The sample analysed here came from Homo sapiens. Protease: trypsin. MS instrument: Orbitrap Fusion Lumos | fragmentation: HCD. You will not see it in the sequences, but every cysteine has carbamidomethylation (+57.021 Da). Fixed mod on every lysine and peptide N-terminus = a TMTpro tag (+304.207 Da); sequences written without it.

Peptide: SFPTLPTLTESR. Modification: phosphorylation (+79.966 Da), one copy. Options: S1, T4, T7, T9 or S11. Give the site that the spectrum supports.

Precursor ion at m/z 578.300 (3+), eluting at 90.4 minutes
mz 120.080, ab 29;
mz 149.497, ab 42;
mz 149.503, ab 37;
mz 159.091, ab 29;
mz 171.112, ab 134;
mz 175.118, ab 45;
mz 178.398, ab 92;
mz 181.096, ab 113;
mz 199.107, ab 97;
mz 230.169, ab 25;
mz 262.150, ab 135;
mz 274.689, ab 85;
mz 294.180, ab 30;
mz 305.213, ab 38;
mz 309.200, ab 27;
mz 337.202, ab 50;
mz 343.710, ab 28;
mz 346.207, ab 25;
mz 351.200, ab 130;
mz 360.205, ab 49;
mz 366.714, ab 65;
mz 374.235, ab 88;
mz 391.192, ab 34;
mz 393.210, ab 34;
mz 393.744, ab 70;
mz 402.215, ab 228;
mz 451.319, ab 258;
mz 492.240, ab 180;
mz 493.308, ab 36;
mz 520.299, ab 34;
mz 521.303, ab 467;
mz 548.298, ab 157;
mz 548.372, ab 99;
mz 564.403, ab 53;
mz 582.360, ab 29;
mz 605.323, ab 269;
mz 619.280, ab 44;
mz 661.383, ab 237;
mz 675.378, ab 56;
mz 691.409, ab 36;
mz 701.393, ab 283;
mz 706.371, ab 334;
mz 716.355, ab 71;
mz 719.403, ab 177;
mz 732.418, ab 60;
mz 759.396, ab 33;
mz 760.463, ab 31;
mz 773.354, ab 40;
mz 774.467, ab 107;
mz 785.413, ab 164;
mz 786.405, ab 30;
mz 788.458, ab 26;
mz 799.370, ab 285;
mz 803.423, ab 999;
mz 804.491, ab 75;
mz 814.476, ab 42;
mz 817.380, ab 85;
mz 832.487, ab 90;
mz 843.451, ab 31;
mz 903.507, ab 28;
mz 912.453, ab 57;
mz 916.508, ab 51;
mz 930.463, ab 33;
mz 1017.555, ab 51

b2 at 619.280 and y9 at 1017.555: consistent with S1, not with T4. The fragment evidence, y7(2+) at 402.215, y6 at 706.371 and y7 at 803.423, agrees with S1 but not with T7. Evidence: y5 at 605.323, y6 at 706.371 and y7 at 803.423. Fits S1. Does not fit T9. S[Phospho]FPTLPTLTESR, with S1 as the site.

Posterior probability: 99%
Matched peaks: 120.080 = immonium F | 171.112 = internal-PT-CO | 175.118 = y1 | 181.096 = internal-PT-H2O | 199.107 = internal-PT | 262.150 = y2 | 305.213 = tag ion | 391.192 = y3 | 393.210 = y7-H2O(2+) | 402.215 = y7(2+) | 492.240 = y4 | 521.303 = b2-H3PO4 | 605.323 = y5 | 619.280 = b2 | 706.371 = y6 | 719.403 = b4-H3PO4 | 785.413 = y7-H2O | 799.370 = b4-H2O | 803.423 = y7 | 817.380 = b4 | 832.487 = b5-H3PO4 | 912.453 = b5-H2O | 916.508 = y8 | 930.463 = b5 | 1017.555 = y9